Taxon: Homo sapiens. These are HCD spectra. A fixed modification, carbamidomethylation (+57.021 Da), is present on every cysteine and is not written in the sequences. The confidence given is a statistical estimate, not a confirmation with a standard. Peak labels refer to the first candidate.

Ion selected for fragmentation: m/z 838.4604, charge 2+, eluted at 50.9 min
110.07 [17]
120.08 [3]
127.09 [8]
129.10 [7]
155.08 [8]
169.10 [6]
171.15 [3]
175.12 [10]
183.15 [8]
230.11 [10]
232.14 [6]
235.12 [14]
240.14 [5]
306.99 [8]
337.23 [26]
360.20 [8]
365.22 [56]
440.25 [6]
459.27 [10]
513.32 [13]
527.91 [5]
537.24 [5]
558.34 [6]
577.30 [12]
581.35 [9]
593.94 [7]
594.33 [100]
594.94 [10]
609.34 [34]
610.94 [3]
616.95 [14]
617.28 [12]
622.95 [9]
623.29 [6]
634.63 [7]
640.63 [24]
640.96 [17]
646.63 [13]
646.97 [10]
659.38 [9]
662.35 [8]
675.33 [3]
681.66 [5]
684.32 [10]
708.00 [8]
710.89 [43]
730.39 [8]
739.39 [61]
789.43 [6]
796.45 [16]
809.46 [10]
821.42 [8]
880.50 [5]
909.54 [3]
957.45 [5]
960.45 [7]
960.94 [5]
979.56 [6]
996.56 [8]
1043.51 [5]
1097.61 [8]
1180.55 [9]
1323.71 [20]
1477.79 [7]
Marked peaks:
- 110.07: Imm-H
- 171.15: a(2)
- 175.12: y(1)
- 232.14: y(2)
- 360.20: y(3)
- 459.27: y(4)
- 558.34: y(5)
- 609.34: b(12) 2+
- 659.38: y(6)
- 662.35: y(12) 2+
- 710.89: y(13) 2+
- 730.39: y(14)-H2O 2+
- 739.39: y(14) 2+
- 796.45: y(7)
- 880.50: b(9)
- 909.54: y(8)
- 979.56: y(9)-NH3
- 996.56: y(9)
- 1097.61: y(10)
- 1323.71: y(12)
- 1477.79: y(14)
Candidate peptides:
* VVGPPETSLHTVVQGR, probability 90%
Modifications: none
Formula: C73H122N22O23
Theoretical neutral mass: 1674.9053 Da
Protein's organism: Homo sapiens
Order taken from the database: P5-E6